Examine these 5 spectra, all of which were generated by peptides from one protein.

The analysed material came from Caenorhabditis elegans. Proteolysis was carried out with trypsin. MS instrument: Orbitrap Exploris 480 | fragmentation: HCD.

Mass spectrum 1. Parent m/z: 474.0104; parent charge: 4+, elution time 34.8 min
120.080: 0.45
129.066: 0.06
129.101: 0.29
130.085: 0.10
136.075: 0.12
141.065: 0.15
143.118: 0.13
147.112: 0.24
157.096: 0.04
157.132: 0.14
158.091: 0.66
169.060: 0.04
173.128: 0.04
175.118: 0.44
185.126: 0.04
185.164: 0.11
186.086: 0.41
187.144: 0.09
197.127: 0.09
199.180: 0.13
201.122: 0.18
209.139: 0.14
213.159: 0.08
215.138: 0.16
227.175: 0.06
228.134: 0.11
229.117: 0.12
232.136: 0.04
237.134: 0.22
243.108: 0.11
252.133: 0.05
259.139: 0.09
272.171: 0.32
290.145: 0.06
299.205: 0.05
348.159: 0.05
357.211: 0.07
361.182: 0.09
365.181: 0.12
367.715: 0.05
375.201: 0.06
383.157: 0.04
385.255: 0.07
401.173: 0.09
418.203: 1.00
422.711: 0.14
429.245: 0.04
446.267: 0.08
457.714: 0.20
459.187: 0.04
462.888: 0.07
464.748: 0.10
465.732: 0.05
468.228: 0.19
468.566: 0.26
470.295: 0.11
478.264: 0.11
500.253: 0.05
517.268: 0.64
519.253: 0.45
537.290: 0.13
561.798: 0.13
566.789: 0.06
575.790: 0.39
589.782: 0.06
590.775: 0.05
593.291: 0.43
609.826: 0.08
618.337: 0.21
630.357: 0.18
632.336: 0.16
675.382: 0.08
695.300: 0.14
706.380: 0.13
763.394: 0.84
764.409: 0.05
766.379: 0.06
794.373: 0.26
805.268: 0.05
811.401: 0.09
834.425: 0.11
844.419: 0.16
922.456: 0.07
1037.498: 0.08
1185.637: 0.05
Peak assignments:
ion	m/z
y4	418.20
y1-NH3	158.09
y5	517.27
b9++	519.25
y1	175.12
b10++	575.79
b7	794.37
b2	237.13
y6	630.36
b11++	632.34
a2	209.14
b6	695.30
internal KDII	470.30
internal VGA	228.13
y3	361.18
y4-NH3	401.17
y5++	259.14
b9	1037.50
internal KDI	357.21
b8	922.46
a7	766.38
y2	290.15
b10-H2O++	566.79
y5-NH3	500.25
b6++	348.16
Shortlist: {"HVTNQDVKDIIIVGADR": "very strong"}

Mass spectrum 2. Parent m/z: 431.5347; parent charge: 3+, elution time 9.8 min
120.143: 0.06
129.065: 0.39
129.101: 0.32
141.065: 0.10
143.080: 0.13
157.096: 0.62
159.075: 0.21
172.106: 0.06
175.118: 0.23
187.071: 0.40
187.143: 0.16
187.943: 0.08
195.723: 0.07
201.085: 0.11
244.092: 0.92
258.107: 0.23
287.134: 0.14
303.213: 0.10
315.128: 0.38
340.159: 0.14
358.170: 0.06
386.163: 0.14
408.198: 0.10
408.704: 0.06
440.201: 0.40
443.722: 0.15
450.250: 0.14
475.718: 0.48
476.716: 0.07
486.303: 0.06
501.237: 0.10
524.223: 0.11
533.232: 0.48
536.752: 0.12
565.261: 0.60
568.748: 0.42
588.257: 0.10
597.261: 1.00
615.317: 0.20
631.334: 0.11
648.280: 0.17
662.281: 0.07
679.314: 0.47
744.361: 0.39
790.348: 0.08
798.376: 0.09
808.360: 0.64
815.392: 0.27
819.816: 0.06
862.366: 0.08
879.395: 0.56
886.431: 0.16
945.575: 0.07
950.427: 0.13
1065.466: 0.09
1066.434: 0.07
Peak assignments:
ion	m/z
y11++	597.26
internal EN	244.09
y6	808.36
b2	157.10
y11-CH4SO++	565.26
y7	879.40
y9++	533.23
y8++	475.72
y5	679.31
y10++	568.75
y7++	440.20
internal AD	187.07
y6-CH4SO	744.36
internal GA	129.07
internal AEN	315.13
a2	129.10
y7-CH4SO	815.39
y1	175.12
internal ADA	258.11
internal AD-CO	159.08
y5-CH4SO	615.32
y8-CH4SO	886.43
y8-CH4SO++	443.72
y5++	340.16
y3	450.25
internal AAEN	386.16
y8	950.43
internal AA	143.08
y10-CH4SO++	536.75
y9-H2O++	524.22
internal AE	201.09
y9-CH4SO++	501.24
y11-H2O++	588.26
y2	303.21
y9	1065.47
y7-NH3	862.37
y6-H2O	790.35
y5-NH3	662.28
Shortlist: {"VGADAAENDM(ox)KR": "very strong"}

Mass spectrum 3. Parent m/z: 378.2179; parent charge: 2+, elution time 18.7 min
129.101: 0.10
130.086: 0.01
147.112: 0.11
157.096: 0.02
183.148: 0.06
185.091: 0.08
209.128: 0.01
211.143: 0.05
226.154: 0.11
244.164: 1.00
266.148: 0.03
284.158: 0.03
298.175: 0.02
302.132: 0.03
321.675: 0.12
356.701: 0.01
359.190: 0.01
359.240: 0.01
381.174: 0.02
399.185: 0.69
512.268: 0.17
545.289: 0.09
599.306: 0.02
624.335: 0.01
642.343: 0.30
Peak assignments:
ion	m/z
y2	244.16
internal PSVD	399.19
y6	642.34
b5	512.27
y6++	321.68
y2-H2O	226.15
y1	147.11
y1-H2O	129.10
y5	545.29
internal PS	185.09
a2	183.15
b2	211.14
internal PSV	284.16
internal SVD	302.13
internal PSV-H2O	266.15
b3	298.18
internal PS-CO	157.10
y1-NH3	130.09
y3	359.19
y6-H2O	624.34
Shortlist: {"IPSVDPK": "very strong"}

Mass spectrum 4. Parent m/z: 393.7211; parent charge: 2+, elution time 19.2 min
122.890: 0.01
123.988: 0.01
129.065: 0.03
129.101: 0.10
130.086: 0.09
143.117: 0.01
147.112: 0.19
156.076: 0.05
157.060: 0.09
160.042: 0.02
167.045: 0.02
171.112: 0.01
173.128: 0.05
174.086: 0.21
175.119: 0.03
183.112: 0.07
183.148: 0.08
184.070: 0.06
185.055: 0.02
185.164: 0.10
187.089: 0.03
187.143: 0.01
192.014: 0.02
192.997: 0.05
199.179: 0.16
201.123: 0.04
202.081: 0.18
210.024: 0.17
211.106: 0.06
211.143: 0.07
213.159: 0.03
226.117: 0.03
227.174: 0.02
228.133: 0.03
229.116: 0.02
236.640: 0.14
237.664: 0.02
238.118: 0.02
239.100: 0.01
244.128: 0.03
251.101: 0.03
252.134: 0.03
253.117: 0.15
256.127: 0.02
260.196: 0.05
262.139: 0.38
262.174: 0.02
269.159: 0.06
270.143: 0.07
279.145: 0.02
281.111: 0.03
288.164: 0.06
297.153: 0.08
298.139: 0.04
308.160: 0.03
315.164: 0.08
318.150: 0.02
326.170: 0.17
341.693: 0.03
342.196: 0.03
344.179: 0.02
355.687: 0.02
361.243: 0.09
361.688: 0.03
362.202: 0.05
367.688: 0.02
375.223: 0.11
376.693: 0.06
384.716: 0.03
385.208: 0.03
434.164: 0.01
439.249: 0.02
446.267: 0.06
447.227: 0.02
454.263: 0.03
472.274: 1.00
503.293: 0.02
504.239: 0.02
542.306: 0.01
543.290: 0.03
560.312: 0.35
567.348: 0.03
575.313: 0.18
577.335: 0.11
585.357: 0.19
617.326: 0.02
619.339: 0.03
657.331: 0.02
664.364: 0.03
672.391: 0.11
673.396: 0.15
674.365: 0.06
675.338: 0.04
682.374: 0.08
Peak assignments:
ion	m/z
y4	472.27
y2	262.14
a2	174.09
y5	585.36
y1	147.11
b2	202.08
internal PID	326.17
y4++	236.64
y6	672.39
y3	375.22
y1-H2O	129.10
y1-NH3	130.09
internal LP-CO	183.15
b3	315.16
b3-H2O	297.15
internal LP	211.14
internal SL-H2O	183.11
b2-H2O	184.07
internal SL-CO	173.13
internal SL	201.12
b3-NH3	298.14
y4-H2O	454.26
precursor-NH3++	385.21
y5-H2O	567.35
y2-H2O	244.13
precursor-H2O++	384.72
b2-NH3	185.06
internal LPID	439.25
internal ID	229.12
Shortlist: {"NSLPIDK": "very strong"}

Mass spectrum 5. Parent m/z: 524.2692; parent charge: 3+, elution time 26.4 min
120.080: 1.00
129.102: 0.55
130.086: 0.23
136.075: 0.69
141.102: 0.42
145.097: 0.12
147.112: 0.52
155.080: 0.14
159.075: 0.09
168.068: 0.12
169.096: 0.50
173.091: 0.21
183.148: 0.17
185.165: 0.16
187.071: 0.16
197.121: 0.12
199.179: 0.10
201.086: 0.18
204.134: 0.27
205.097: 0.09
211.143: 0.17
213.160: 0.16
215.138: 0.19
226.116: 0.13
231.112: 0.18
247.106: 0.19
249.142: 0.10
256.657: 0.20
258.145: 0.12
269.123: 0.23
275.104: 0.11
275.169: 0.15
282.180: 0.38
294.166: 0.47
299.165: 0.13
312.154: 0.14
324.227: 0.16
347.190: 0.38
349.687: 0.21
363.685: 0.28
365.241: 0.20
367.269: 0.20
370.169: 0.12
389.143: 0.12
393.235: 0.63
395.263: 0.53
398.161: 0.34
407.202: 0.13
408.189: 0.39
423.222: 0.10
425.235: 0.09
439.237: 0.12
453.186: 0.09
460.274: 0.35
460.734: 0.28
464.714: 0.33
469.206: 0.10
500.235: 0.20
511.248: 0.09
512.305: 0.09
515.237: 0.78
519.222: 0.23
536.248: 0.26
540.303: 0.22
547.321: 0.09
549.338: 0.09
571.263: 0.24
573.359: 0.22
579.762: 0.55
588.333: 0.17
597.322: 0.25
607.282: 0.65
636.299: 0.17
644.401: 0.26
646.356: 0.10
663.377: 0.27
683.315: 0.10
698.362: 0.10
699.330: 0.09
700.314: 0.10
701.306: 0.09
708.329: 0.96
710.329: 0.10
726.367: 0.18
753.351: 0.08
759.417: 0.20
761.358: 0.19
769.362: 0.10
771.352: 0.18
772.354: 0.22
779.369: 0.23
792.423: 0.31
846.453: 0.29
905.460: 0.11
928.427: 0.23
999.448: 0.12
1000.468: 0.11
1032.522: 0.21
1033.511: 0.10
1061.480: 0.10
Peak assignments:
ion	m/z
y6	708.33
y5	607.28
y1-H2O	129.10
y11-H2O++	579.76
b4	395.26
y1	147.11
b2	169.10
a2	141.10
y3	408.19
b3	282.18
b8	792.42
b7	663.38
y4	536.25
y7	779.37
y4-NH3	519.22
y1-NH3	130.09
internal PGN	269.12
a4	367.27
y7-H2O	761.36
y12-H2O++	636.30
internal PIL	324.23
b7-NH3	646.36
b6	549.34
Shortlist: {"APILPGNEATAQC(cam)TK": "very strong"}

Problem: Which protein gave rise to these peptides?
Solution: Laminin-like protein lam-2 (lam-2, Q18823).